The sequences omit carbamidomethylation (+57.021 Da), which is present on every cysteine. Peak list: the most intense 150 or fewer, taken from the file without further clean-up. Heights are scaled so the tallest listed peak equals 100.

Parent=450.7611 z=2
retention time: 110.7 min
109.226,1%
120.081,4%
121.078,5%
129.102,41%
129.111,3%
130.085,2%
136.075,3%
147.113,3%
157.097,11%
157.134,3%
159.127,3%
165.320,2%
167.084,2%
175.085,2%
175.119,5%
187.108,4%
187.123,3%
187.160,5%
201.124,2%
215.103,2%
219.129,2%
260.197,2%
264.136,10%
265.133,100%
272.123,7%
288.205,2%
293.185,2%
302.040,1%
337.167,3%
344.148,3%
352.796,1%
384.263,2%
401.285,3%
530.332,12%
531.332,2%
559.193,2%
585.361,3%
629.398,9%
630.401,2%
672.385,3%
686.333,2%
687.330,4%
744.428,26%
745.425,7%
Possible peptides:
- GVDVELIR, 0.99
Formula: C39H69N11O13
Theoretical neutral mass: 899.5076 Da
Precursor mass error: +0.0 ppm
Explained intensity: 40%
Cleavages seen: 6 of 7
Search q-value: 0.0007
Protein match: uracil phosphoribosyltransferase (LOC112286473, A0A2K1K4D0)
Residues: 237-244
Protein's organism: Physcomitrium patens
Neutral mass: 899.508 Da
Order not shown by the fragments: G1-V2
Peak identities:
- 129.102: a2
- 157.097: b2
- 175.119: y1
- 272.123: b3
- 288.205: y2
- 384.263: y3-NH3
- 401.285: y3
- 530.332: y4
- 531.332: y4 M+1
- 629.398: y5
- 630.401: y5 M+1
- 744.428: y6
- 745.425: y6 M+1

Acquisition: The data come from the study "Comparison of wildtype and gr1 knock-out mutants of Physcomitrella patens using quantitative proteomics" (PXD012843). The analysed material came from Physcomitrium patens. Recorded for this sample: material: protonema; treatment: high light; time: 1 h; mixed genotypes: wild type background (plastid roGFP2 sensor line) and gr1 knockout. The protease here was trypsin. Instrument used: Q Exactive. Fragmentation used: HCD.